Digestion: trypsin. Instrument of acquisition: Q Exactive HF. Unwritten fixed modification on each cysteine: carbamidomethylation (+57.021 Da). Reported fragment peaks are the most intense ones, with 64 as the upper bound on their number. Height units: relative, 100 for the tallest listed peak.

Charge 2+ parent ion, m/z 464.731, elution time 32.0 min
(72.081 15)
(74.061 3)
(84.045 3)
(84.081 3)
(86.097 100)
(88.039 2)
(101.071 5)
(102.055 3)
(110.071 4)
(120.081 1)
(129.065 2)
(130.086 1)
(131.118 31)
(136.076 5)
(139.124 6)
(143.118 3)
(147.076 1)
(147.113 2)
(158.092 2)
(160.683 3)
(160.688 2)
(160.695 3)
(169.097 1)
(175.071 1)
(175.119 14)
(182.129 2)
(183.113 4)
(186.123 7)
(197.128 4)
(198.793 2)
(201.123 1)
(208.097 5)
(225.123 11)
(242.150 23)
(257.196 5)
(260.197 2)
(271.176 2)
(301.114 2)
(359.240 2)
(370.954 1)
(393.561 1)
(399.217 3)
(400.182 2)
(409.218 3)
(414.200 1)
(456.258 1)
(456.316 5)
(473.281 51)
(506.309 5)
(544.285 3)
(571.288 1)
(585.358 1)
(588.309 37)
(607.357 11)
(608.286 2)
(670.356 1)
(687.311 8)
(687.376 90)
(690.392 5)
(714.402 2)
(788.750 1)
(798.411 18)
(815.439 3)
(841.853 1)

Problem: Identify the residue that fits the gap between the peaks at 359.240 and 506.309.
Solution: Here the gap is 147.069, a match for phenylalanine (F) with its residue mass of 147.068.

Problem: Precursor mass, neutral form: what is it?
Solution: (m/z − 1.00728) × 2 = 927.447 Da.

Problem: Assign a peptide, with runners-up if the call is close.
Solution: {"SSM(+15.99)TFLAR": "99%"}

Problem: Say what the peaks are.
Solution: [(86.097, "Imm-L/I"), (175.119, "y1"), (607.357, "y5"), (506.309, "y4"), (690.392, "y6-CH4SO"), (74.061, "Imm-T"), (359.240, "y3"), (158.092, "y1-NH3"), (120.081, "Imm-F"), (147.076, "a2"), (175.071, "b2")]

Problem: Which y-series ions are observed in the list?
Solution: y1, y3, y4 and y5.